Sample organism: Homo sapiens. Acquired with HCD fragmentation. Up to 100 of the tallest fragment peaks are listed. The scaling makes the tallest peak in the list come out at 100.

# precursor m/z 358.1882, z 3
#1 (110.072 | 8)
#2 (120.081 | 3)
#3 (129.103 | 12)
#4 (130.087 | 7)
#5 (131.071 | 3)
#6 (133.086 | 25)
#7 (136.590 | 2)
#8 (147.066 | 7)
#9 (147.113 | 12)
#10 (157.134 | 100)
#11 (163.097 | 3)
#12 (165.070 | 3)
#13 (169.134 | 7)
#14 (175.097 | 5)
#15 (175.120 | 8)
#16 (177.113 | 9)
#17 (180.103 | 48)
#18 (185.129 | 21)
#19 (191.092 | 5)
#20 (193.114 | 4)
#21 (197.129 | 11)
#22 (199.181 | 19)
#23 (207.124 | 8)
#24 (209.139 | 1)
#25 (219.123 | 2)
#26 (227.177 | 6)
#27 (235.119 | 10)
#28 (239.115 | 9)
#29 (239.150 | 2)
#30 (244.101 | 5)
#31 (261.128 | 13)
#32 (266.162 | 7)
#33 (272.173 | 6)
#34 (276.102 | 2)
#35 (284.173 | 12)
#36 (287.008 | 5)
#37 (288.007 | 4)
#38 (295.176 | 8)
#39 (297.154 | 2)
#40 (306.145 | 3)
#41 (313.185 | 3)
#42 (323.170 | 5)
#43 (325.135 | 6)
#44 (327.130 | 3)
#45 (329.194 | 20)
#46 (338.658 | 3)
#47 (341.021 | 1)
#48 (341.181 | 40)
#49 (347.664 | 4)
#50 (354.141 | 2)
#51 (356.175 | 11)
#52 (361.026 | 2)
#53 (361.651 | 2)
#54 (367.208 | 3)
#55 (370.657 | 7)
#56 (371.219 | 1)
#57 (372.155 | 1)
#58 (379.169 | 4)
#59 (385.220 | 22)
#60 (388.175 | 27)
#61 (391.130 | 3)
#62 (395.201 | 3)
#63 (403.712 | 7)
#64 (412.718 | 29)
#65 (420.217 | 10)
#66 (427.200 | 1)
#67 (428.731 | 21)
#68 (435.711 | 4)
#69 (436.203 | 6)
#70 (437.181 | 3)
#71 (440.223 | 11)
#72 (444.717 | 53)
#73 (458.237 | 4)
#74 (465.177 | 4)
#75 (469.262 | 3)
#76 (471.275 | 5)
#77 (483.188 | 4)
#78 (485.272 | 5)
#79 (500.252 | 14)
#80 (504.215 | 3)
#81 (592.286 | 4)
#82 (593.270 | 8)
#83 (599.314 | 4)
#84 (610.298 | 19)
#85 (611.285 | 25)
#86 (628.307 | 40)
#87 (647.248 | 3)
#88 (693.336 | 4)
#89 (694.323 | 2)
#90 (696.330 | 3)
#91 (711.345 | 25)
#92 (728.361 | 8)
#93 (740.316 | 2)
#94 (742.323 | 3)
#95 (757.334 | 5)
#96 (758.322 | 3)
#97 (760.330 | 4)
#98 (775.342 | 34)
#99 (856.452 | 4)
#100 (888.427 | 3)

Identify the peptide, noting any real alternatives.
ALLM(+15.99)QDTHK [secure, 99%]

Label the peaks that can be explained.
147.113	y(1)
284.173	y(2)
385.220	y(3)
193.114	y(3)^2
500.252	y(4)
628.307	y(5)
775.342	y(6)
388.175	y(6)^2
888.427	y(7)
444.717	y(7)^2
185.129	b(2)
129.103	y(1)-H2O
130.087	y(1)-NH3
266.162	y(2)-H2O
367.208	y(3)-H2O
610.298	y(5)-H2O
611.285	y(5)-NH3
306.145	y(5)-NH3^2
711.345	y(6)-CH4SO
757.334	y(6)-H2O
758.322	y(6)-NH3
356.175	y(6)-CH4SO^2
379.169	y(6)-H2O^2
412.718	y(7)-CH4SO^2
435.711	y(7)-H2O^2
436.203	y(7)-NH3^2
157.134	a(2)
199.181	int(LL-CO)
227.177	int(LL)
239.115	int(TH)
261.128	int(LM(+15.99))
276.102	int(M(+15.99)Q)
354.141	int(DTH)
391.130	int(M(+15.99)QD)
504.215	int(LM(+15.99)QD)
110.072	Imm-H

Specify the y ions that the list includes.
y1, y2, y3, y4, y5, y6 and y7.

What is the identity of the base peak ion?
That's a(2) at m/z 157.134, in other words the first 2 residues (AL), charge 1+, minus CO.

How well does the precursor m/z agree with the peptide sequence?
Error +4.2 ppm vs. calculated m/z 358.1867.